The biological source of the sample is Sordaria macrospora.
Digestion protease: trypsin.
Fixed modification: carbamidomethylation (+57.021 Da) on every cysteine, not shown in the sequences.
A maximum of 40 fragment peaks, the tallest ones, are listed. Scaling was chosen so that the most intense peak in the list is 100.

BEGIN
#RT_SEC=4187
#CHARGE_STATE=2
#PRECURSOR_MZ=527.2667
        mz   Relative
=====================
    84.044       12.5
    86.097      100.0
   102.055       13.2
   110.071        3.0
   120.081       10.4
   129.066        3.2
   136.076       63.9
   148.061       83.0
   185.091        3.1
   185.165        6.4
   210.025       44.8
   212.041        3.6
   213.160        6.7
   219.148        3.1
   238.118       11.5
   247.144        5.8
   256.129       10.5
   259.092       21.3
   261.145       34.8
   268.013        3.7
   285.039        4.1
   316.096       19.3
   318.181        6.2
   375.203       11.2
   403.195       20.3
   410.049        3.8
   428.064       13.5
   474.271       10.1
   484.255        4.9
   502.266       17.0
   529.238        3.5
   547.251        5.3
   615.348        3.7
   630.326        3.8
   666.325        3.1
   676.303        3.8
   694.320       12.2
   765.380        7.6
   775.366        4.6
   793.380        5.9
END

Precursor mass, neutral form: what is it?
Taking the proton mass 1.00728 off the m/z and then multiplying by 2 gives 1052.519 Da.

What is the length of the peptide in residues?
Residue count: 10.

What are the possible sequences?
AGYPSAFVIE
Posterior probability: 99%

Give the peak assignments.
y1 +E 148.061, y2 +I 261.145, b2 +AG 129.066, b6 547.251, b7 +F 694.320, b6-18 529.238, b7-18 676.303, a7 666.325, int(PS) 185.091, int(VI-28) 185.165, int(VI) 213.160, int(FV-28) 219.148, int(PSA-18) 238.118, int(FV) 247.144, int(PSA) 256.129, int(AFV) 318.181, int(PSAF) 403.195, int(PSAFV) 502.266, int(PSAFVI) 615.348, imm. E-18 84.044, imm. L/I 86.097, imm. E 102.055, imm. F 120.081, imm. Y 136.076

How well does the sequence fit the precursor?
Computed m/z 527.2662, giving +0.9 ppm error.